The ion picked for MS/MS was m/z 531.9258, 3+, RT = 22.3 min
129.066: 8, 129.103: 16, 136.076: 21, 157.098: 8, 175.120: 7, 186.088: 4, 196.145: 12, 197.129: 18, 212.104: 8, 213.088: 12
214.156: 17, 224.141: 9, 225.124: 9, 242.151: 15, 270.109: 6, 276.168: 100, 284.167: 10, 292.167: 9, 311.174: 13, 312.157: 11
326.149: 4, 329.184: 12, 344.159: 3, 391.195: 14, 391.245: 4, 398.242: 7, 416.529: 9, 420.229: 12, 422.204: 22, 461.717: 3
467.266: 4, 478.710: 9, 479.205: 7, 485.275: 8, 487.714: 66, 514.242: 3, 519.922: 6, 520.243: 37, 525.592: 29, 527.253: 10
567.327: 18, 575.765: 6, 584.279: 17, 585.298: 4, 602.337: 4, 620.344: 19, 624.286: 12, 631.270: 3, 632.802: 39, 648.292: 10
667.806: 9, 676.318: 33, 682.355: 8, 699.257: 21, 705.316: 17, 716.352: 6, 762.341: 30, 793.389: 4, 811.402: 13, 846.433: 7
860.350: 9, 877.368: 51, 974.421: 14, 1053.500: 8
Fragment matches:
m/z 175.120: y_1
m/z 276.168: y_2
m/z 391.195: y_3
m/z 520.243: y_4
m/z 648.292: y_5
m/z 705.316: y_6
m/z 762.341: y_7
m/z 877.368: y_8
m/z 974.421: y_9
m/z 487.714: y_9^2
m/z 292.167: b_2
m/z 420.229: b_3
m/z 620.344: b_5
m/z 631.270: y_5-NH3
m/z 344.159: y_6-H2O^2
m/z 860.350: y_8-NH3
m/z 478.710: y_9-H2O^2
m/z 479.205: y_9-NH3^2
m/z 602.337: b_5-H2O
m/z 186.088: GQ internal
m/z 213.088: PN[Deamidated] internal
m/z 214.156: QL-CO internal
m/z 242.151: QL internal
m/z 270.109: PN[Deamidated]G internal
m/z 311.174: QLS-H2O internal
m/z 329.184: QLS internal
m/z 136.076: imm Y
Putative IDs:
1. YKQLSPN[Deamidated]GGQEDTR, probability 99%
Chemical formula: C66H104N20O26; Monoisotopic mass: 1592.7431 Da; Explained intensity: 55%; Protein's organism: Homo sapiens; Observed mass: 1592.756 Da; Residues the ladder does not order: Y1-K2, L4-S5

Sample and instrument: The sample was sourced from Homo sapiens. enzyme=trypsin. Precursor fragmentation: HCD.